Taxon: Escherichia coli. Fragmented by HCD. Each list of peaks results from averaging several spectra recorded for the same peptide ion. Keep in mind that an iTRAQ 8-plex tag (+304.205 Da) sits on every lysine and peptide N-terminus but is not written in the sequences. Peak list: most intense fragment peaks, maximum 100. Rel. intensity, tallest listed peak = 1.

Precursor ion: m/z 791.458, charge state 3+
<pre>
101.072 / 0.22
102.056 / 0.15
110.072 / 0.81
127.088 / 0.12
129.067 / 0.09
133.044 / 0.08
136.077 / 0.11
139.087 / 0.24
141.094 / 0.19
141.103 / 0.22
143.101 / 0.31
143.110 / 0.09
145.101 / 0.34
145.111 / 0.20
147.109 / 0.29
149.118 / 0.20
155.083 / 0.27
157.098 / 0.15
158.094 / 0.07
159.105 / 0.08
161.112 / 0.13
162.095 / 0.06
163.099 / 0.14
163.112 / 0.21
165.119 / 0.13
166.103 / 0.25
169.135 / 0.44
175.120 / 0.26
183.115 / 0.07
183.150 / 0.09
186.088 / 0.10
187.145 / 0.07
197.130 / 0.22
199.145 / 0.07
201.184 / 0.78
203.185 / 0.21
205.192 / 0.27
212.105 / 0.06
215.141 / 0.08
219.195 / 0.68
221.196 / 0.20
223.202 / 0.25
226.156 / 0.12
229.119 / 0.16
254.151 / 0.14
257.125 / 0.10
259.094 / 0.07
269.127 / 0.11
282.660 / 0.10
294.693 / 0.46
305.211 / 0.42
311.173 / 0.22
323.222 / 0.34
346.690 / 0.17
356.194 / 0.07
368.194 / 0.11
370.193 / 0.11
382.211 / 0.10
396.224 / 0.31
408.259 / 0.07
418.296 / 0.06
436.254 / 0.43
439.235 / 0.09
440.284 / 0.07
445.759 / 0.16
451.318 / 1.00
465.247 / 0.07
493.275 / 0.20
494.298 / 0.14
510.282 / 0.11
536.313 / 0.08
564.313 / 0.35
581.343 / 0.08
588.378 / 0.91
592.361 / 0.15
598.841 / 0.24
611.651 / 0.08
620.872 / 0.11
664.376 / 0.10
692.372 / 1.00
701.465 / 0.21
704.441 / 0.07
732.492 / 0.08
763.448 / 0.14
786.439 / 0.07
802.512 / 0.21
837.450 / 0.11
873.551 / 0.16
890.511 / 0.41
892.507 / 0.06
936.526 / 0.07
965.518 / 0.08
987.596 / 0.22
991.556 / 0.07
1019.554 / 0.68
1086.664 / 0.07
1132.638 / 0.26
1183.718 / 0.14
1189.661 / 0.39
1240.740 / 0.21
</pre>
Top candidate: MGAQVVELGPVNATIHK
Certainty: high
Elemental formula: C91[13C]14H178N28[15N]2O29S
Theoretical neutral mass: 2371.3507 Da
Share of listed intensity explained: 56%
Bond coverage: 15 of 16
Protein match: Succinyl-diaminopimelate desuccinylase (dapE, P0AED7)
Location: 333-349
Organism: Escherichia coli
Ion assignments: 101.072 immonium Q | 102.056 immonium E | 110.072 immonium H | 127.088 int GP-28 | 129.067 int GA | 155.083 int GP | 158.094 int NA-28 | 169.135 int PV-28 | 186.088 int NA | 187.145 int TI-28 | 197.130 int PV | 199.145 int VV | 215.141 int TI | 229.119 int VE | 254.151 int GPV | 257.125 int GAQ | 294.693 y2^2 | 305.211 intact tag | 311.173 int PVN | 356.194 int GAQV | 368.194 int GPVN | 382.211 int PVNA | 408.259 a1 | 436.254 b1 | 451.318 y1 | 493.275 b2 | 494.298 y6^2 | 536.313 a3 | 564.313 b3 | 588.378 y2 | 592.361 y8^2 | 620.872 y9^2 | 664.376 a4 | 692.372 b4 | 701.465 y3 | 802.512 y4 | 873.551 y5 | 890.511 b6 | 987.596 y6 | 991.556 a7 | 1019.554 b7 | 1086.664 y7 | 1132.638 b8 | 1183.718 y8 | 1189.661 b9 | 1240.740 y9